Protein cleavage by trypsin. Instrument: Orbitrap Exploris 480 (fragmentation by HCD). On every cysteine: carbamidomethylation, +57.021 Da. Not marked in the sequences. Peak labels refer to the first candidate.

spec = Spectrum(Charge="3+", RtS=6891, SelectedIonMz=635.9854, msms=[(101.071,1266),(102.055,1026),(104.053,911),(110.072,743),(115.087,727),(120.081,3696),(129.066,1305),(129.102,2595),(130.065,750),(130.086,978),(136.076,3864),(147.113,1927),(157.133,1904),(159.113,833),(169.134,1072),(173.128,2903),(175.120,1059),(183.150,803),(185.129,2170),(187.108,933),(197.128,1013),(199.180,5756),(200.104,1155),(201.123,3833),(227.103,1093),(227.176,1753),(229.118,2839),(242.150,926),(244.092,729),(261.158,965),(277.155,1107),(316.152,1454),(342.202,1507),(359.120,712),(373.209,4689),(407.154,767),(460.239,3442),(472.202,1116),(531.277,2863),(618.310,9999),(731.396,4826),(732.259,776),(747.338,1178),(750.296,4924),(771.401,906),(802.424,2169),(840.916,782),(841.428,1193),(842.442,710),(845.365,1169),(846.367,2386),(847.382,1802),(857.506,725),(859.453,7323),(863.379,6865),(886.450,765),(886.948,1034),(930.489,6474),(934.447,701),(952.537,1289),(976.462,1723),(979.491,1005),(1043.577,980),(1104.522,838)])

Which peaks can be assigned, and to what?
y1 147.113
y3 373.209
y3++ 187.108
y4 460.239
y5 531.277
y6 618.310
y7 731.396
y8 802.424
y9 859.453
y10 930.489
y11 1043.577
b2 229.118
b4 472.202
b6 750.296
b7 863.379
b8 976.462
b10 1104.522
y1-H2O 129.102
y1-NH3 130.086
b7-H2O 845.365
a2 201.123
a3 316.152
internal-AG 129.066
internal-IA-CO 157.133
internal-IA 185.129
internal-LI-CO 199.180
internal-AGA 200.104
internal-PE 227.103
internal-LI 227.176
internal-IAG 242.150
internal-DQ 244.092
internal-DLI 342.202
internal-DDQ 359.120
internal-DQY 407.154
immonium Q 101.071
immonium E 102.055
immonium Y 136.076

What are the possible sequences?
IDDQYDLIAGALSASPEK, 99%

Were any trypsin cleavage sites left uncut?
None present.